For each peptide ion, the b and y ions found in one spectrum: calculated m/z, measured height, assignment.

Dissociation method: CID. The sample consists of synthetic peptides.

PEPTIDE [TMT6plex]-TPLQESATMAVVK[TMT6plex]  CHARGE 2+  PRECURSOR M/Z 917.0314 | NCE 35
331.218 / 0.360 = b1
376.276 / 0.530 = y1
428.271 / 0.010 = b2
474.791 / 0.040 = y7++
475.344 / 0.480 = y2
541.355 / 0.140 = b3
574.413 / 0.310 = y3
645.450 / 0.400 = y4
646.858 / 0.090 = y10++
669.413 / 0.210 = b4
751.926 / 0.090 = y12++
776.490 / 0.250 = y5
798.456 / 0.340 = b5
877.538 / 0.330 = y6
885.488 / 0.410 = b6
948.575 / 0.200 = y7
956.525 / 0.150 = b7
1035.607 / 0.420 = y8
1057.573 / 0.160 = b8
1164.650 / 0.280 = y9
1188.613 / 0.130 = b9
1259.650 / 0.270 = b10
1292.708 / 0.150 = y10
1358.719 / 0.320 = b11
1405.792 / 0.030 = y11
1457.787 / 0.320 = b12
1502.845 / 1.000 = y12

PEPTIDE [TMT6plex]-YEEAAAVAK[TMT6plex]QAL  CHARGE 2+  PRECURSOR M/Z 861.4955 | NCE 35
393.234 / 0.090 = b1
429.784 / 0.020 = y6++
500.821 / 0.010 = y8++
522.276 / 0.180 = b2
600.861 / 0.010 = y10++
651.319 / 0.290 = b3
665.382 / 0.010 = y11++
688.456 / 0.170 = y4
696.400 / 0.490 = b9++
722.356 / 0.360 = b4
759.493 / 0.330 = y5
760.430 / 1.000 = b10++
793.393 / 0.330 = b5
795.948 / 0.970 = b11++
864.430 / 0.100 = b6
929.598 / 0.230 = y7
963.498 / 0.260 = b7
1000.635 / 0.160 = y8
1034.536 / 0.130 = b8
1071.672 / 0.180 = y9
1200.715 / 0.130 = y10
1329.758 / 0.110 = y11
1391.793 / 0.010 = b9

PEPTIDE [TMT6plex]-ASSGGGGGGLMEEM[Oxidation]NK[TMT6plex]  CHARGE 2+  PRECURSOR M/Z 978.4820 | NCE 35
301.207 / 0.150 = b1
376.276 / 0.300 = y1
388.239 / 0.220 = b2
475.271 / 0.260 = b3
490.319 / 0.260 = y2
532.293 / 0.260 = b4
589.314 / 0.240 = b5
627.307 / 0.010 = y9++
637.354 / 0.310 = y3
646.336 / 0.340 = b6
655.818 / 0.060 = y10++
684.328 / 0.050 = y11++
703.357 / 0.360 = b7
741.350 / 0.040 = y13++
760.379 / 0.320 = b8
766.397 / 0.530 = y4
784.866 / 0.020 = y14++
817.400 / 0.280 = b9
828.382 / 0.140 = y15++
895.439 / 0.370 = y5
930.484 / 0.750 = b10
1026.480 / 0.330 = y6
1061.525 / 0.490 = b11
1139.564 / 0.100 = y7
1190.567 / 1.000 = b12
1196.585 / 0.170 = y8
1253.607 / 0.170 = y9
1310.628 / 0.210 = y10
1319.610 / 0.840 = b13
1367.650 / 0.170 = y11
1424.671 / 0.160 = y12
1466.645 / 0.140 = b14
1481.693 / 0.220 = y13
1568.725 / 0.250 = y14
1580.688 / 0.300 = b15
1655.757 / 0.280 = y15

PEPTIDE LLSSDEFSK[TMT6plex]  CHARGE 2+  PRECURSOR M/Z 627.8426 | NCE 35
227.175 / 0.090 = b2
314.207 / 0.070 = b3
376.276 / 0.480 = y1
401.239 / 0.040 = b4
427.727 / 0.030 = y5++
463.308 / 1.000 = y2
471.243 / 0.040 = y6++
514.759 / 0.290 = y7++
516.266 / 0.150 = b5
571.301 / 0.140 = y8++
610.376 / 1.000 = y3
645.309 / 0.110 = b6
739.419 / 0.320 = y4
792.377 / 0.200 = b7
854.446 / 0.180 = y5
879.409 / 0.080 = b8
941.478 / 0.180 = y6
1028.510 / 0.470 = y7

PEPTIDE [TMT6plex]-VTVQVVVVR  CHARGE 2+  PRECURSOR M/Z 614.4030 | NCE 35
175.119 / 0.080 = y1
274.187 / 0.190 = y2
286.200 / 0.040 = y5++
329.239 / 0.540 = b1
350.229 / 0.010 = y6++
373.256 / 0.070 = y3
399.763 / 0.110 = y7++
430.286 / 0.200 = b2
472.324 / 0.210 = y4
529.355 / 0.440 = b3
571.393 / 0.240 = y5
657.413 / 0.440 = b4
699.451 / 0.210 = y6
756.482 / 0.540 = b5
798.520 / 0.290 = y7
855.550 / 0.580 = b6
899.567 / 1.000 = y8
954.619 / 0.460 = b7
1053.687 / 0.400 = b8

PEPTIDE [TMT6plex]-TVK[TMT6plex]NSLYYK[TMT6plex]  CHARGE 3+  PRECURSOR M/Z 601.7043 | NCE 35
331.218 / 0.070 = b1
376.276 / 0.190 = y1
394.276 / 0.120 = b3++
430.286 / 0.060 = b2
451.763 / 1.000 = y5++
494.813 / 0.330 = b5++
539.339 / 0.370 = y2
551.355 / 0.480 = b6++
632.887 / 0.260 = b7++
687.413 / 0.100 = y7++
702.402 / 0.430 = y3
714.419 / 0.090 = b8++
736.948 / 0.180 = y8++
787.544 / 0.220 = b3
815.486 / 0.340 = y4
901.587 / 0.030 = b4
902.518 / 0.350 = y5
988.619 / 0.010 = b5
1016.561 / 0.060 = y6
1101.703 / 0.020 = b6
1264.767 / 0.020 = b7

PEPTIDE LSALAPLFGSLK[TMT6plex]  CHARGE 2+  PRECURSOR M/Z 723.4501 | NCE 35
272.160 / 0.060 = b3
376.276 / 0.270 = y1
385.245 / 0.030 = b4
447.287 / 0.050 = y6++
456.282 / 0.160 = b5
489.360 / 0.070 = y2
495.813 / 0.230 = y7++
531.331 / 0.090 = y8++
553.334 / 0.030 = b6
576.392 / 0.080 = y3
587.873 / 0.070 = y9++
623.392 / 0.040 = y10++
633.413 / 0.290 = y4
666.419 / 0.090 = b7
666.908 / 0.060 = y11++
780.482 / 0.090 = y5
813.487 / 0.110 = b8
870.508 / 0.020 = b9
893.566 / 0.040 = y6
957.540 / 0.080 = b10
990.619 / 1.000 = y7
1061.656 / 0.110 = y8
1070.625 / 0.140 = b11
1174.740 / 0.020 = y9

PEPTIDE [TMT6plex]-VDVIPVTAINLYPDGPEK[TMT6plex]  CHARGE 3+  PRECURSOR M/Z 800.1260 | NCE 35
376.276 / 0.048 = y1
436.240 / 0.202 = y6++
505.318 / 0.012 = y2
517.771 / 0.107 = y7++
543.334 / 0.012 = b3
574.313 / 0.024 = y8++
602.371 / 0.060 = y3
631.335 / 0.024 = y9++
656.418 / 0.107 = b4
659.393 / 0.071 = y4
687.877 / 0.012 = y10++
774.419 / 0.036 = y5
852.539 / 0.036 = b6
871.472 / 1.000 = y6
871.980 / 0.345 = y14++
953.587 / 0.012 = b7
1024.624 / 0.024 = b8
1034.536 / 0.143 = y7
1035.570 / 0.071 = y17++
1137.708 / 0.024 = b9
1147.620 / 0.012 = y8
1251.751 / 0.012 = b10
1261.663 / 0.012 = y9
1364.835 / 0.036 = b11
1527.898 / 0.048 = b12

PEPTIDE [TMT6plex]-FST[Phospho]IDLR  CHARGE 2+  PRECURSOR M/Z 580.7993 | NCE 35
175.119 / 0.030 = y1
288.203 / 1.000 = y2
377.239 / 0.020 = b1
403.230 / 0.040 = y3
464.271 / 0.010 = b2
516.314 / 0.230 = y4
645.285 / 0.030 = b3
758.369 / 0.050 = b4
784.360 / 0.020 = y6
873.396 / 0.750 = b5
986.480 / 0.030 = b6

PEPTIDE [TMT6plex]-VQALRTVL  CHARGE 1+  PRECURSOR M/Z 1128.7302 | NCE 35
329.239 / 0.087 = b1
457.297 / 0.554 = b2
488.319 / 0.076 = y4
528.334 / 0.707 = b3
601.403 / 0.098 = y5
641.418 / 0.837 = b4
672.440 / 0.152 = y6
797.519 / 1.000 = b5
800.499 / 0.109 = y7
898.567 / 0.424 = b6
997.636 / 0.946 = b7